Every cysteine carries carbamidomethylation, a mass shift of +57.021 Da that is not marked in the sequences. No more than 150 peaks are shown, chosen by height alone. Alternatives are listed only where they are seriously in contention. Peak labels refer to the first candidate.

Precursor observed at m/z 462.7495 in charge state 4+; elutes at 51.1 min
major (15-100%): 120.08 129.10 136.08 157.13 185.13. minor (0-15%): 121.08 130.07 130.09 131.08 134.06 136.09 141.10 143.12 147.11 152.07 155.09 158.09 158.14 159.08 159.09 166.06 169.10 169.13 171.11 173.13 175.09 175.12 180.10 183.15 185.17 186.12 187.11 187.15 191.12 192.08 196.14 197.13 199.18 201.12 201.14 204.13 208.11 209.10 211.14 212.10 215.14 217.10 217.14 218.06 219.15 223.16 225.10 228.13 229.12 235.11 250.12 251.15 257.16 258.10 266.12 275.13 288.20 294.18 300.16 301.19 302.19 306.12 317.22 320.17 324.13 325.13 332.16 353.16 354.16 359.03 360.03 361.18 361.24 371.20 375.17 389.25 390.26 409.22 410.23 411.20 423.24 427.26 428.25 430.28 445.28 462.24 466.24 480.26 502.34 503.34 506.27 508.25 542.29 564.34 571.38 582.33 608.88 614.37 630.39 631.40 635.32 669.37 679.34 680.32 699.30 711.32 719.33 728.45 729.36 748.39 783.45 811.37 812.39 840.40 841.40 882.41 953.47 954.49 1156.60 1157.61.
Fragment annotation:
147.11  y1
204.13  y2
317.22  y3
445.28  y4
582.33  y5
669.37  y6
1156.60  y10
185.13  b2
129.10  y1-H2O
130.09  y1-NH3
186.12  y2-H2O
187.11  y2-NH3
427.26  y4-H2O
428.25  y4-NH3
157.13  a2
324.13  int DAH
353.16  int SHQ
375.17  int PNY
466.24  int ISHQ
136.08  immonium Y
158.14  a2 iso1
325.13  int DAH iso1
354.16  int SHQ iso1
1157.61  y10 iso1
Peptide call: AIAIDAHPNYISHQIGK, almost certain
Modifications: none
Elemental formula: C83H130N24O24
Calculated mass: 1846.9690 Da
Species: Proteus mirabilis
Residues the ladder does not order: A1-I2, A3-H7, P8-I11

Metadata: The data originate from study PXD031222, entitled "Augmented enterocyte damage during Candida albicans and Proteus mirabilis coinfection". Species in the dataset: Candida albicans and Proteus mirabilis HI4320. Recorded for this sample: strain: HI4320; medium: KBM cell culture medium; treatment: none (unconditioned medium); time: 5 h. Enzyme: trypsin. Measured on Q Exactive HF.